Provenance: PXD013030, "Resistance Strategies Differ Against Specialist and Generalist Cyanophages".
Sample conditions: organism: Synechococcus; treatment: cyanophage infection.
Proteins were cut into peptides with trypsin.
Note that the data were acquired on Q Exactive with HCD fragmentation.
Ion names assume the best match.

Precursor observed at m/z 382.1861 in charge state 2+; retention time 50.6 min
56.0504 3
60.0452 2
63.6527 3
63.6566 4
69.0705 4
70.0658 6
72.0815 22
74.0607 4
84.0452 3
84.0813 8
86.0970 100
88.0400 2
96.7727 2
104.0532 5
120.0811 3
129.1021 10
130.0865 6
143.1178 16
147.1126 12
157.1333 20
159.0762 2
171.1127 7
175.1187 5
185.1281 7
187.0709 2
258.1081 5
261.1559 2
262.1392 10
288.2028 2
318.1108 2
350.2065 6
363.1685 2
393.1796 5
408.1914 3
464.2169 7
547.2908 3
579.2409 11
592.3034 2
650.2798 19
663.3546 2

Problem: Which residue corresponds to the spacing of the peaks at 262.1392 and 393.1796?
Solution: That is a gap of 131.0404, so it matches methionine (M) (residue mass 131.0405).

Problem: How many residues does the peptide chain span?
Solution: 7 residues.

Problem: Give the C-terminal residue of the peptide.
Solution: Lysine, i.e. K.

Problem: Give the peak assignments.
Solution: K-NH3 immonium 84.0813; L/I immonium 86.0970; D immonium 88.0400; M immonium 104.0532; y1-H2O 129.1021; y1-NH3 130.0865; y1 147.1126; a2 157.1333; internal-AD-CO 159.0762; b2 185.1281; internal-AD 187.0709; internal-ADA 258.1081; y2 262.1392; internal-DAM 318.1108; y3 393.1796; y4 464.2169; y5 579.2409; y6 650.2798

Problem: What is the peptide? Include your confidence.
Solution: IADAMDK
Probability correct: 0.99
Also possible: none in contention